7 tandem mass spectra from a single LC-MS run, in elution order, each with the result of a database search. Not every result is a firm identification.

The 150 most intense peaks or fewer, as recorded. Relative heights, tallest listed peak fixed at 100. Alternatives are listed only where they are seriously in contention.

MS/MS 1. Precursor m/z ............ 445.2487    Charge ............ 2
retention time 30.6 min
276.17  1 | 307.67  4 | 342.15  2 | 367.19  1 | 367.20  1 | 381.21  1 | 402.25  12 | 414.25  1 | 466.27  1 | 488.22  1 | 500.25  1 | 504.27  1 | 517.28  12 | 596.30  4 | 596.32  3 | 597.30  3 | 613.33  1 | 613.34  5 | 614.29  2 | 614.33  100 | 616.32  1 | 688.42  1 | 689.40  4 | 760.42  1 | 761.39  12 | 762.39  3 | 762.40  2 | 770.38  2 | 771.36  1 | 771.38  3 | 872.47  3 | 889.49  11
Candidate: KFPN[+0.9840]QVR
Est. probability: 98%
Lower-ranked matches: none
Calculated monoisotopic mass: 888.4818 Da; Share of listed intensity explained: 78%; Cleavages seen: 5 of 6; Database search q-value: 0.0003
Fragment ions: 402.25 is y3, 517.28 is y4, 614.33 is y5, 307.67 is y5^2, 761.39 is y6, 276.17 is b2, 616.32 is b5, 500.25 is y4-17, 889.49 is prec, 762.39 is y6 M+1, 762.40 is y6 M+1

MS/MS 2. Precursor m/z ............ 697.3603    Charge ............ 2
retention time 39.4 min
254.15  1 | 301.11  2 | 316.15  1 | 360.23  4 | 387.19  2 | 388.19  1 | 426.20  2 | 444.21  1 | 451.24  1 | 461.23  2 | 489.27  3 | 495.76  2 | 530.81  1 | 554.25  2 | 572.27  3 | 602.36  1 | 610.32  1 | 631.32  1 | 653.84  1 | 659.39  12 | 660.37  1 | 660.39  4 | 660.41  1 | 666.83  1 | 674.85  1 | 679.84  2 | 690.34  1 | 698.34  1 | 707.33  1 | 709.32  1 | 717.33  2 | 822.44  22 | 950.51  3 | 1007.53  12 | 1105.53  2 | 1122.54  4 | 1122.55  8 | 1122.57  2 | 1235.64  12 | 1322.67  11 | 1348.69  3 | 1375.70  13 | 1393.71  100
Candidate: ASLDGQYGLEK[+57.0215]R
Est. probability: 75%
Lower-ranked matches: something unlisted (confidence 25%)
Fragment ions: 360.23 is y2, 489.27 is y3, 602.36 is y4, 659.39 is y5, 822.44 is y6, 950.51 is y7, 1007.53 is y8, 1122.55 is y9, 1235.64 is y10, 1322.67 is y11, 387.19 is b4, 444.21 is b5, 572.27 is b6, 495.76 is y8-17^2, 1105.53 is y9-17, 254.15 is b3-18, 426.20 is b5-18, 554.25 is b6-18, 717.33 is b7-18, 1393.71 is prec, 301.11 is internal DGQ, 316.15 is internal SLD, 660.39 is y5 M+1

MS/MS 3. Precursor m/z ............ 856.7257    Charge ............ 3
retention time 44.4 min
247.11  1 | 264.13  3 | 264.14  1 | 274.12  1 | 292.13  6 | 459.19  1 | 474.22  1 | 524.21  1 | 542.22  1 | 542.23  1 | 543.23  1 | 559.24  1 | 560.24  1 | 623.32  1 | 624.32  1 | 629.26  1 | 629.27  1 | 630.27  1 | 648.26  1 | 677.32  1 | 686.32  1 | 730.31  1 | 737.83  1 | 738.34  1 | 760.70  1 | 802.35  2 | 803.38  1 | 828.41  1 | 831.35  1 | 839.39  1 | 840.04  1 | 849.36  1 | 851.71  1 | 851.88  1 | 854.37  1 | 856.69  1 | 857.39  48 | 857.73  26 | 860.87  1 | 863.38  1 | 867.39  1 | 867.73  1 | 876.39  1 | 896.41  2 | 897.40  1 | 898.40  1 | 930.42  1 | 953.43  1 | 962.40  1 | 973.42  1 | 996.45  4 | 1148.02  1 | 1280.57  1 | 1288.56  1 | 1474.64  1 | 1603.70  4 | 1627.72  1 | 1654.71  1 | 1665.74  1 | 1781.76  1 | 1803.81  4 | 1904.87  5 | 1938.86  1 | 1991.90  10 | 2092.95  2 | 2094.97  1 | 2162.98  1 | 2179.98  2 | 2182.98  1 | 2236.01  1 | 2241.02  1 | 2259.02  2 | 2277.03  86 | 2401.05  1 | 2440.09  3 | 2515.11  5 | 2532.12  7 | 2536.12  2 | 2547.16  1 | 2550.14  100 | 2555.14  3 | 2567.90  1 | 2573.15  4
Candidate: QYPSTSTTVEGHT[-18.0106]DSVGTDAYNQK
Est. probability: 30%
Lower-ranked matches: QYPSTSTTVEGHTD[-18.0106]SVGTDAYNQK (confidence 30%); QYPSTSTTVEGHTDS[-18.0106]VGTDAYNQK (confidence 20%); QYPSTSTTVE[-18.0106]GHTDSVGTDAYNQK (confidence 5%); something unlisted (confidence 15%)
Fragment ions (top candidate): 623.32 is y5, 738.34 is y6, 839.39 is y7, 896.41 is y8, 1280.57 is y12, 1474.64 is y14, 737.83 is y14^2, 1603.70 is y15, 802.35 is y15^2, 851.88 is y16^2, 1803.81 is y17, 1904.87 is y18, 1991.90 is y19, 996.45 is y19^2, 2092.95 is y20, 2277.03 is y22, 2440.09 is y23, 292.13 is b2, 686.32 is b13^2, 973.42 is b19^2, 2162.98 is y21-17, 2259.02 is y22-18, 274.12 is b2-18, 459.19 is b4-17, 849.36 is b8-17, 677.32 is b13-18^2, 1654.71 is b16-18, 264.13 is a2, 474.22 is internal PSTST

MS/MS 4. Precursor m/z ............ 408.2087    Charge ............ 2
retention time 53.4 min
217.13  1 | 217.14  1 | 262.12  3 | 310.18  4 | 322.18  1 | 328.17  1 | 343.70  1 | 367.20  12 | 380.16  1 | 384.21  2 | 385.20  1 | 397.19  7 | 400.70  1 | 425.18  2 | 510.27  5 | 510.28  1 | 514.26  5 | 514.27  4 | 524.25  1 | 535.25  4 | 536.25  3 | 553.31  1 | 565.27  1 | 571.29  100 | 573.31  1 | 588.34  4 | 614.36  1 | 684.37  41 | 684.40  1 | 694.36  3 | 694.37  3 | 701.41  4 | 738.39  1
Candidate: MIGFGYK
Est. probability: 99%
Lower-ranked matches: none
Calculated monoisotopic mass: 814.4047 Da; Share of listed intensity explained: 74%; Cleavages seen: 5 of 6; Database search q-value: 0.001
Fragment ions: 310.18 is y2, 367.20 is y3, 514.26 is y4, 571.29 is y5, 684.37 is y6, 217.13 is a2, 425.18 is internal GFGY

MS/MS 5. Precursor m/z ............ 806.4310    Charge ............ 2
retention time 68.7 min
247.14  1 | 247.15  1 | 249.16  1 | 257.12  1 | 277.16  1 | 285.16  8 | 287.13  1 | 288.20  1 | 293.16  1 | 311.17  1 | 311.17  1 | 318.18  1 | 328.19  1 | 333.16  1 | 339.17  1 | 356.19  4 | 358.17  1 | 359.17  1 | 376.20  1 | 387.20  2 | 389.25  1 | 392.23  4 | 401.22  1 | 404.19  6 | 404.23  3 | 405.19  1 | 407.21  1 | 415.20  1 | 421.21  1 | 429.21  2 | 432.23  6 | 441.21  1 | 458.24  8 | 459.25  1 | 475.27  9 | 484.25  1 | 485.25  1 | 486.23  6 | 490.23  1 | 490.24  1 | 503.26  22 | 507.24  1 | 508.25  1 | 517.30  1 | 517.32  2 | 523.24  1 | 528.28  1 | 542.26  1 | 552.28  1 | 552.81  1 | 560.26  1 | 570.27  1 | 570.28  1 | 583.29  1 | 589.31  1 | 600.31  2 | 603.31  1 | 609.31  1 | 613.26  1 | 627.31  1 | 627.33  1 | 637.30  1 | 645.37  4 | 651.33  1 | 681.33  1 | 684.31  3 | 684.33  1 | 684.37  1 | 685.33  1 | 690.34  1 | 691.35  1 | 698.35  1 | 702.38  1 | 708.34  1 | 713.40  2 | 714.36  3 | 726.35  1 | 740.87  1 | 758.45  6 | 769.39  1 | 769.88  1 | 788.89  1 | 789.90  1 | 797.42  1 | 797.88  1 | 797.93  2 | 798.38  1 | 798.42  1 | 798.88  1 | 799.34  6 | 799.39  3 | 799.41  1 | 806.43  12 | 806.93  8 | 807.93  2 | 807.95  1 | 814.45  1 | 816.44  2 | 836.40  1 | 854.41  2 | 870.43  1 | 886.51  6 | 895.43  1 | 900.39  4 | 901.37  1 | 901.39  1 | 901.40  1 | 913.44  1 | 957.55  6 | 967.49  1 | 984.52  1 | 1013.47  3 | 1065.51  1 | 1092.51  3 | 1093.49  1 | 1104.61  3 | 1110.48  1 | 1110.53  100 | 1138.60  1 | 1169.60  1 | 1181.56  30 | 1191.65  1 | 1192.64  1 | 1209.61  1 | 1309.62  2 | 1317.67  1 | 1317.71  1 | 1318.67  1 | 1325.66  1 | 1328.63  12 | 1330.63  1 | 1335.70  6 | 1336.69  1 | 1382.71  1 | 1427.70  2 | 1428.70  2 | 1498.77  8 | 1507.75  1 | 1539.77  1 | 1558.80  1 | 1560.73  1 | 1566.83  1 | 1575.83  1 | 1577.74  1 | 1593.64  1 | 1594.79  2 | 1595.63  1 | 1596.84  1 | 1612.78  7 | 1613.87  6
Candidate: IYGSSFAQLQQTIR
Est. probability: 90%
Lower-ranked matches: none
Calculated monoisotopic mass: 1610.8417 Da; Share of listed intensity explained: 19%; Cleavages seen: 11 of 13; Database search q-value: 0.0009
Fragment ions: 288.20 is y2, 389.25 is y3, 517.32 is y4, 645.37 is y5, 758.45 is y6, 886.51 is y7, 957.55 is y8, 1104.61 is y9, 552.81 is y9^2, 1191.65 is y10, 1335.70 is y12, 1498.77 is y13, 277.16 is b2, 421.21 is b4, 726.35 is b7, 854.41 is b8, 967.49 is b9, 1317.71 is y12-18, 1318.67 is y12-17, 740.87 is y13-18^2, 490.23 is b5-18, 637.30 is b6-18, 708.34 is b7-18, 836.40 is b8-18, 249.16 is a2, 698.35 is a7, 797.42 is prec-18^2, 797.93 is prec-17^2, 806.43 is prec^2, 806.93 is prec^2 M+1, 1336.69 is y12 M+1

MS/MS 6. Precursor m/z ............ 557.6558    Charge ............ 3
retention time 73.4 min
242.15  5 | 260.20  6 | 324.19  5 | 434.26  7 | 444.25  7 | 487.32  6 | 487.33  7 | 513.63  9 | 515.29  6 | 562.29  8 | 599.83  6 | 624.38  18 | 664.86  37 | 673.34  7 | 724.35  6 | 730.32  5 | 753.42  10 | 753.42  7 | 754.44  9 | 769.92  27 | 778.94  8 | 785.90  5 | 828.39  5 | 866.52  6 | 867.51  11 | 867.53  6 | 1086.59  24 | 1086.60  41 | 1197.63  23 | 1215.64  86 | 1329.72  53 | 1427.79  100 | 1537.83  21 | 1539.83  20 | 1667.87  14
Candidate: LQVIEGYLEHVQIK as its M+2 isotope
Est. probability: 99%
Lower-ranked matches: none
Calculated monoisotopic mass: 1667.9247 Da; Share of listed intensity explained: 64%; Cleavages seen: 10 of 13; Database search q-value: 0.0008
Fragment ions: 260.20 is y2, 487.33 is y4, 624.38 is y5, 753.42 is y6, 866.52 is y7, 515.29 is y8^2, 1086.59 is y9, 1215.64 is y10, 664.86 is y11^2, 1427.79 is y12, 242.15 is b2, 1197.63 is y10-18, 1537.83 is y13-18, 769.92 is y13-17^2, 324.19 is b3-17, 753.42 is b13-17^2, 867.53 is y7 M+1

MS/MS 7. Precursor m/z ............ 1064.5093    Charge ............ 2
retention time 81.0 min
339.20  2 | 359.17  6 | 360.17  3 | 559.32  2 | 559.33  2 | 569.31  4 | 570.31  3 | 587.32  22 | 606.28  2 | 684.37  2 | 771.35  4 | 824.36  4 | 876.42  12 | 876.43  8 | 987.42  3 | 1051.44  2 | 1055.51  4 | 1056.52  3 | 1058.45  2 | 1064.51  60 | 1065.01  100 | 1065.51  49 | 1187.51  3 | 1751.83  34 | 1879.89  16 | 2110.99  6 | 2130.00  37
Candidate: FTQPLPTGVEAYW[+31.9898]TGDWK
Est. probability: 70%
Lower-ranked matches: FTQPLPTGVEAYWTGDW[+31.9898]K (confidence 15%)
Fragment ions (top candidate): 606.28 is y5, 824.36 is y6, 987.42 is y7, 1058.45 is y8, 1187.51 is y9, 771.35 is y13^2, 1751.83 is y15, 876.42 is y15^2, 1879.89 is y16, 587.32 is b5, 684.37 is b6, 359.17 is b3-18, 569.31 is b5-18, 1055.51 is prec-18^2, 1064.51 is prec^2, 339.20 is internal QPL, 360.17 is b3-18 M+1, 570.31 is b5-18 M+1, 1065.01 is prec^2 M+1, 1065.51 is prec^2 M+2

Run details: Proteins extracted in SDT buffer at 95°C, FASP digestion with trypsin, peptides extracted with formic acid/acetonitrile into PEG-preloaded vials; nanoLC (RSLC, 2-column, 108 min) DDA on timsTOF HT. The sample was digested using trypsin. The instrument in this experiment was timsTOF HT.